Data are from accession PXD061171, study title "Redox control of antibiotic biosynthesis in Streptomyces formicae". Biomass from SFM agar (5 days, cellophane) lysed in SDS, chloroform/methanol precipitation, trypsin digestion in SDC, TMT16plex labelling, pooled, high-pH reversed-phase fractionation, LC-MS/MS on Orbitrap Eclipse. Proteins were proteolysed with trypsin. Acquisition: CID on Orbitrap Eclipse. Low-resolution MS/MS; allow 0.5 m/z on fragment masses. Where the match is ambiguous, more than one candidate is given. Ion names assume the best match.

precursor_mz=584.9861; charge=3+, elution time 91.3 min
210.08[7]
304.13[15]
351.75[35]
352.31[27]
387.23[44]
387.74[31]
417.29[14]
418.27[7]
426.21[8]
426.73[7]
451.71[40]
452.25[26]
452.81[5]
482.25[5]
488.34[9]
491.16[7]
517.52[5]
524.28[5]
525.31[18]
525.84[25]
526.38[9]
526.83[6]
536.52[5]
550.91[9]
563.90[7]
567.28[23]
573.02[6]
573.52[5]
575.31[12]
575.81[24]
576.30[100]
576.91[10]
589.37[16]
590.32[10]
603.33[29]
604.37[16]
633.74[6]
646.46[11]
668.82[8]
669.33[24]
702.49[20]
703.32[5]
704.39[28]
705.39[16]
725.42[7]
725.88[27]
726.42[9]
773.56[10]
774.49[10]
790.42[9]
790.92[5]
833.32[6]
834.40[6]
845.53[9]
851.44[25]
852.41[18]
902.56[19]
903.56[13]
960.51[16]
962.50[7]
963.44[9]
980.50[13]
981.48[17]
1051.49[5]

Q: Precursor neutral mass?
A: First m/z − 1.00728, then × 3: 1751.936 Da.

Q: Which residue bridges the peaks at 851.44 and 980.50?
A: The observed gap, 129.06, agrees with the residue mass of glutamate (E), 129.04.

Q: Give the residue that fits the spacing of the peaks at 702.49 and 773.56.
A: The gap amounts to 71.07; the matching residue is alanine (A) at residue mass 71.04.

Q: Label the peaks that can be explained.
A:
  304.13 y2+
  351.75 b4++
  387.23 b5++
  417.29 y3+
  426.21 y7++
  451.71 b6++
  488.34 y4+
  525.31 b7++
  576.30 b8++
  589.37 b3+
  603.33 y5+
  669.33 b10++
  702.49 b4+
  703.32 b4+ M+1
  704.39 y6+
  705.39 y6+ M+1
  725.88 b11++
  773.56 b5+
  834.40 y7-NH3+
  851.44 y7+
  902.56 b6+
  903.56 b6+ M+1
  962.50 y8-H2O+
  963.44 y8-NH3+
  980.50 y8+
  1051.49 y9+

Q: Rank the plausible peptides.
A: [+304.2071]-VANIAEFTDALER
Estimated probability: 99%
Lower-ranked matches: none close